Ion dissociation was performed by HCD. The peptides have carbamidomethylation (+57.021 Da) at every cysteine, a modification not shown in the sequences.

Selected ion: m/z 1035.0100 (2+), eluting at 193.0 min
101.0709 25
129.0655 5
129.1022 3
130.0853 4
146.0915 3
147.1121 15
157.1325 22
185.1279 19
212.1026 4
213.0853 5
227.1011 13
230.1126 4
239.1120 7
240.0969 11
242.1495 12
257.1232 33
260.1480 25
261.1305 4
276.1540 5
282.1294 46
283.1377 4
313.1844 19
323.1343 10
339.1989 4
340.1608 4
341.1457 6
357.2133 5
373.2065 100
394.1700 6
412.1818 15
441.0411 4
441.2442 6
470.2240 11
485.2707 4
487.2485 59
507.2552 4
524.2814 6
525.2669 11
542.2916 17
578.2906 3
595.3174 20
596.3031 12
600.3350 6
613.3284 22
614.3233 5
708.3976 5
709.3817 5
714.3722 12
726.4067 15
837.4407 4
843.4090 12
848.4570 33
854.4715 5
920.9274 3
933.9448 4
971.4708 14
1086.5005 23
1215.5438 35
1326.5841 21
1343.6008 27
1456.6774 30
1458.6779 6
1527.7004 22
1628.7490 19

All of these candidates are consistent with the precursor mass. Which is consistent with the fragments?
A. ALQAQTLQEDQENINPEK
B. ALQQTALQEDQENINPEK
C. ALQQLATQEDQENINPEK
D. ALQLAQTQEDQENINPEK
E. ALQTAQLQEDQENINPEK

The answer is B.

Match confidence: high
Ions assigned:
ion	m/z
y_3	373.2065
y_4	487.2485
y_10	1215.5438
QQ internal	257.1232
y_12	1456.6774
y_11	1343.6008
imm. Q	101.0709
y_9	1086.5005
b_6	613.3284
a_2	157.1325
y_13	1527.7004
y_11-NH3	1326.5841
b_6-H2O	595.3174
b_2	185.1279
b_3	313.1844
y_14	1628.7490
b_5	542.2916
y_1	147.1121
b_7	726.4067
y_8	971.4708
PE internal	227.1011
b_6-NH3	596.3031
y_6	714.3722
LQ internal	242.1495
y_7	843.4090
b_5-NH3	525.2669
y_4-NH3	470.2240
NPE-H2O internal	323.1343
b_4	441.2442
y_5	600.3350
b_5-H2O	524.2814
NPE internal	341.1457
b_7-NH3	709.3817
b_7-H2O	708.3976
y_2	276.1540
b_8	854.4715
NP internal	212.1026
y_1-NH3	130.0853
QT internal	230.1126
y_16-H2O^2+	933.9448
b_8-NH3	837.4407
y_1-H2O	129.1022